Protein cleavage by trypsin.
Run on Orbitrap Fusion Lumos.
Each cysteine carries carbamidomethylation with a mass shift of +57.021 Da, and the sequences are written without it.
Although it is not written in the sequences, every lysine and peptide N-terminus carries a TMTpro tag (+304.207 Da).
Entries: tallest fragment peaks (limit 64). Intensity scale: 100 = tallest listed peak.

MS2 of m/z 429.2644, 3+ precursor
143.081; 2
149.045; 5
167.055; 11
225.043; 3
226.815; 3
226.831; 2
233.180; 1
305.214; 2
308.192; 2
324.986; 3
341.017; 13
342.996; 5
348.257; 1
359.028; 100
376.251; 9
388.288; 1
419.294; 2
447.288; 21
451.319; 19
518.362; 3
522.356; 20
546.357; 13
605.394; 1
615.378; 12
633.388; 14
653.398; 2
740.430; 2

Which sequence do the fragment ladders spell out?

The 3+ precursor ion, m/z 429.2644, has neutral mass 1284.771 Da.

From a start of water plus a proton (19.018), the y ions read from the C-terminal end:
y1 451.319: +432.301 = K(+304.21)
y2 522.356: +71.037 = A
y3 653.398: +131.042 = M
y4 740.430: +87.032 = S
From the last y ion to the intact peptide (MH+): 545.35 = a gap that may be L/I + Q, after taking off the terminal +304.21 (this step gives no order)

From the N-terminus, the b series, with one proton (1.007) as its origin:
b1 376.251: +375.244 = A with the terminal +304.21
b2 447.288: +71.037 = A
b3 546.357: +99.069 = V
b4 633.388: +87.031 = S
Remainder from the last b ion to MH+ minus water: 634.38 = a gap (residues unknown)

AAVSMAK matches; calculated mass 1284.772 Da.

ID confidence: very high, 99%
Fragment annotation: 305.214: tag ion, 348.257: a1, 376.251: b1, 419.294: a2, 447.288: b2, 451.319: y1, 518.362: a3, 522.356: y2, 546.357: b3, 605.394: a4, 615.378: b4-H2O, 633.388: b4, 653.398: y3, 740.430: y4